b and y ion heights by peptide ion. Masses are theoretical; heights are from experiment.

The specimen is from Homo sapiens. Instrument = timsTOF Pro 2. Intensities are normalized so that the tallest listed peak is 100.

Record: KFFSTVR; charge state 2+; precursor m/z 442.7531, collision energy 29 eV
276.171 12 b2+
375.235 15 y3+
423.239 10 b3+
462.267 22 y4+
609.336 100 y5+
756.404 60 y6+

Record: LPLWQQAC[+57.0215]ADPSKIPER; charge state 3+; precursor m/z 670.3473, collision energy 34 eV
401.214 43 y3+
413.743 71 y7++
471.256 100 y8++
514.298 46 y4+
586.790 7 y10++
729.425 52 y6+
750.367 86 y13++
766.425 43 b6+
826.478 57 y7+
837.462 40 b7+
843.407 40 y14++
1243.610 30 y11+

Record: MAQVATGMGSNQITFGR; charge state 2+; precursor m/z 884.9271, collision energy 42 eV
232.140 64 y2+
379.209 97 y3+
430.212 88 b4+
593.341 44 y5+
659.318 54 b7+
790.359 100 b8+
979.496 75 y9+
1110.536 53 y10+
1167.557 41 y11+
1176.514 50 b12+
1268.605 86 y12+
1339.642 45 y13+